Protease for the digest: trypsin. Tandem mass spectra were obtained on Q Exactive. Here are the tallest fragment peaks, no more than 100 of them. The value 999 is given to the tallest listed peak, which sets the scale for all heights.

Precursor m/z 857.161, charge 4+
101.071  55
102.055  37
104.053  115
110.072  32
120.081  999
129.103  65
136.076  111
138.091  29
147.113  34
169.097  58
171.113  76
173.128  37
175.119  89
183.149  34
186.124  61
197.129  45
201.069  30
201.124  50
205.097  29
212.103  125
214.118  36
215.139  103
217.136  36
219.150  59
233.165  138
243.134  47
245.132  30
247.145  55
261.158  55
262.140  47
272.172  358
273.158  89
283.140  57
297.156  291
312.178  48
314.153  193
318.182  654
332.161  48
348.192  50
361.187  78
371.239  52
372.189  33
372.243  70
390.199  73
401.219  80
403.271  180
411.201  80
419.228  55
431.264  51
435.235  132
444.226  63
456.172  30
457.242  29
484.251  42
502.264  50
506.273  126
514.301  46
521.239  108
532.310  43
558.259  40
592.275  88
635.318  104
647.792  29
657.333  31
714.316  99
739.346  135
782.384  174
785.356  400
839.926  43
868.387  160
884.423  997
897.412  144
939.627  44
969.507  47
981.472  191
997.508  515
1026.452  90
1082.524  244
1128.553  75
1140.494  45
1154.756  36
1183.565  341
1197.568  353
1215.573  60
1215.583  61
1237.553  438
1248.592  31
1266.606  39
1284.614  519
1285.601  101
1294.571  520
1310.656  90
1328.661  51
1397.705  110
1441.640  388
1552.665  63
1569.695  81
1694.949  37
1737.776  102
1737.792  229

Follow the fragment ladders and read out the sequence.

Precursor m/z 857.161 at 4+ works out to 3424.615 Da neutral mass.

Stepping through the y ions from the C-terminus, beginning from water plus a proton (19.018):
y1 175.119: +156.101 = R
y2 272.172: +97.053 = P
y3 435.235: +163.063 = Y
y4 506.273: +71.038 = A
y5 635.318: +129.045 = E
y6 782.384: +147.066 = F
y7 897.412: +115.028 = D
y8 1026.452: +129.040 = E
y9 1140.494: +114.042 = N
y10 1237.553: +97.059 = P
y11 1294.571: +57.018 = G
y12 1441.640: +147.069 = F
y13 1569.695: +128.055 = Q
y15 1737.792: +168.097 = maybe A + P; order not shown
What remains between the final y ion and the whole peptide (MH+)? 1687.83 = unidentified residues

b ions read from the N-terminal end; the starting point is a proton (1.007):
b? 714.316: +713.309 = unidentified residues
b? 785.356: +71.040 = A
b? 884.423: +99.067 = V
b? 997.508: +113.085 = L/I
b? 1128.553: +131.045 = M
b? 1215.583: +87.030 = S
b? 1328.661: +113.078 = L/I

Given the precursor mass, the b ion at 1328.661 and the y ion at 1737.792 break bonds that are 360.18 apart: unidentified residues

These steps get as far as (713.309 Da)AVLMSL(360.18 Da)(168.097 Da)QFGPNEDFEAYPR, leaving the gaps open. Leu and Ile weigh the same, so both are written L.

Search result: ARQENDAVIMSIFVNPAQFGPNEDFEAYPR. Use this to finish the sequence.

713.309 = ARQEND (calculated 713.309)
360.18 = FVN (calculated 360.180)
168.097 = PA (calculated 168.090)
Whole peptide: calculated 3424.615 Da, measured 3424.615.

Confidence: 99%
Peak labels: y1+ (175.119); y2+ (272.172); y3+ (435.235); y4+ (506.273); y5+ (635.318); y6+ (782.384); y7+ (897.412); y8+ (1026.452); y9+ (1140.494); y10+ (1237.553); y11+ (1294.571); y11++ (647.792); y12+ (1441.640); y13+ (1569.695); y15+ (1737.792); b6+ (714.316); b7+ (785.356); b8+ (884.423); b9+ (997.508); b10+ (1128.553); b11+ (1215.583); b12+ (1328.661); y13-NH3+ (1552.665); b11-H2O+ (1197.568); b12-H2O+ (1310.656); a9+ (969.507); PA internal (169.097); AV internal (171.113); SI-CO internal (173.128); VN-CO internal (186.124); SI internal (201.124); FG internal (205.097); NP internal (212.103); VN internal (214.118); IM-CO internal (217.136); FV-CO internal (219.150); IF-CO internal (233.165); IM internal (245.132); FV internal (247.145); IF internal (261.158); NPA internal (283.140); PAQ internal (297.156); IMS-H2O internal (314.153); IMS internal (332.161); SIF internal (348.192); FVN internal (361.187); NPAQ internal (411.201); PAQF internal (444.226); PNED internal (456.172); imm. Q (101.071); imm. E (102.055); imm. M (104.053); imm. F (120.081); imm. Y (136.076)